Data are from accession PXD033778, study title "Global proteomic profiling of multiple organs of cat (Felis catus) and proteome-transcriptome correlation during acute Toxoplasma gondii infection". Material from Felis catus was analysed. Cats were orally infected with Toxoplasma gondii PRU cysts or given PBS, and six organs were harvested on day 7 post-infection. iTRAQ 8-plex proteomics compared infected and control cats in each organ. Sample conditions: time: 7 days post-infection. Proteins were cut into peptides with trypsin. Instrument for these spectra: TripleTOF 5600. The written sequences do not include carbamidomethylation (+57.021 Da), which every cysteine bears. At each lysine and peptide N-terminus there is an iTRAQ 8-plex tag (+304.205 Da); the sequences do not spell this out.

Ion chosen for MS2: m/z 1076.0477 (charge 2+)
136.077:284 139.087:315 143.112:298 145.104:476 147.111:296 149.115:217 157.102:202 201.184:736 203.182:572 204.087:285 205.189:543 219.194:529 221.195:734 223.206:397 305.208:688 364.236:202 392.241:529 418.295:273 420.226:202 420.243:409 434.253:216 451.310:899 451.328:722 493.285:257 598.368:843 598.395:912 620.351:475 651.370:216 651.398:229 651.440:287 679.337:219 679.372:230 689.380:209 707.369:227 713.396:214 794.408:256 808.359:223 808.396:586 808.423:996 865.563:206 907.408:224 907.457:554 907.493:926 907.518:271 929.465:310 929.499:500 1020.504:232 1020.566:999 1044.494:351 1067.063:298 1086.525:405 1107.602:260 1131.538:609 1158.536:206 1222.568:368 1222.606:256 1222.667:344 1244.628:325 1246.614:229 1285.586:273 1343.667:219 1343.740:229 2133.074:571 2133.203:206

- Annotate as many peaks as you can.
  {"1020.566": "b6", "808.423": "b4", "907.493": "b5", "598.395": "y2", "451.310": "y1", "1131.538": "y7", "392.241": "b1", "929.499": "y5", "1244.628": "y8", "1067.063": "precursor-H2O++", "1107.602": "b7", "493.285": "b2", "1222.606": "b8", "679.372": "b3", "651.370": "a3"}

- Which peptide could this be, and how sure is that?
  STWEVISDSEDFK
Assignment confidence: 0.99
Alternatives: none found